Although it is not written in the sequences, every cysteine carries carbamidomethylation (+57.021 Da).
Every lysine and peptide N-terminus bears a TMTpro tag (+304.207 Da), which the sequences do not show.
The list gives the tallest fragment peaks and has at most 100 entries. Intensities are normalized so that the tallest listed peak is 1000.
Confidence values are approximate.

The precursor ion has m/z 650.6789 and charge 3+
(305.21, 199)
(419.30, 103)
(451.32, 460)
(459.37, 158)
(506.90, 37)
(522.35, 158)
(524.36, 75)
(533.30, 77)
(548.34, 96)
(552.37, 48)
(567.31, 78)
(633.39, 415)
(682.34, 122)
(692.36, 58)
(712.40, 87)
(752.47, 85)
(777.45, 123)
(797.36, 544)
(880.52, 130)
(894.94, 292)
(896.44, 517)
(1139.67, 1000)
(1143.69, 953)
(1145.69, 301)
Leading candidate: FDDDVVSRCTK
Chance of being right: 99%
Chemical formula: C71[13C]14H138N18[15N]4O27S; Precursor error: -1.3 ppm; Matched intensity: 26%; Organism: Homo sapiens; Precursor neutral mass: 1949.015 Da; Residues the ladder does not order: F1-D2, V5-R8
Marked peaks:
305.21,cleaved tag
451.32,y1
552.37,y2
567.31,b2
682.34,b3
692.36,y9 2+
712.40,y3
797.36,b4

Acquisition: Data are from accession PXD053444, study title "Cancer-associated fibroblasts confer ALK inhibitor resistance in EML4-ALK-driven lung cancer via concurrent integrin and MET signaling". Organism(s): Homo sapiens. Conditions of this sample: run type: fraction series; extract: whole proteome (no phospho-enrichment); tmt channels: vehicle (DMSO) or ALK inhibitor (AL1), monoculture or coculture with fibroblasts, 4 replicates each; fraction: 13. Digestion: trypsin. Acquisition was done on Q Exactive.